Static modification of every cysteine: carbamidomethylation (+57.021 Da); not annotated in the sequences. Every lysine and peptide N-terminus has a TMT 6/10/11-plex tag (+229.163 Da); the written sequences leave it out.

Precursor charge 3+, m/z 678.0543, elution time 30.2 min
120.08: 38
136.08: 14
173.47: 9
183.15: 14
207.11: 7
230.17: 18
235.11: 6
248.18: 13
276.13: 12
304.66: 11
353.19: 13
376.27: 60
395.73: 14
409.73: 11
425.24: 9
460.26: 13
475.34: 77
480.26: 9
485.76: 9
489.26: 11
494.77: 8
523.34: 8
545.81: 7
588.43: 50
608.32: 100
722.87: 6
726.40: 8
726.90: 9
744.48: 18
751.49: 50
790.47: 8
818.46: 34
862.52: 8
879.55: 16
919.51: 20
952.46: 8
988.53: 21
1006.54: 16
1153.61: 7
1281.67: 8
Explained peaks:
m/z 120.08: immonium F
m/z 136.08: immonium Y
m/z 207.11: int. SF-CO
m/z 230.17: cleaved tag
m/z 235.11: int. SF
m/z 276.13: int. FQ
m/z 376.27: y1
m/z 475.34: y2
m/z 480.26: b2
m/z 588.43: y3
m/z 608.32: b3
m/z 751.49: y4
m/z 790.47: a5
m/z 818.46: b5
m/z 862.52: y5-NH3
m/z 879.55: y5
m/z 919.51: b6
m/z 988.53: b7-H2O
m/z 1006.54: b7
m/z 1153.61: b8
m/z 1281.67: b9
Call: SYQPITSFQYIVK - 99%
Chemical formula: C91[13C]8H152N18[15N]2O25
Monoisotopic mass: 2031.1447 Da
Mass error: -1.8 ppm
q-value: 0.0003
Stretches of unproven order: S1-Y2, P4-I5

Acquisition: The origin of the sample is Thermochaetoides thermophila. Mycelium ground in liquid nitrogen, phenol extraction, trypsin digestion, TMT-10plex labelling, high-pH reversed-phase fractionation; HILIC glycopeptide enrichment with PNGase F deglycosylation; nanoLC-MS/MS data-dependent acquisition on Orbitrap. Sample conditions: strain: CGMCC 3.17990; material: mycelium; medium: CCM medium; time: 3 days growth; temperature: 30, 50 and 55 °C mixed in one TMT set; fraction: 8. Digest: trypsin. Fragment spectra were generated by HCD and measured on Q Exactive Plus.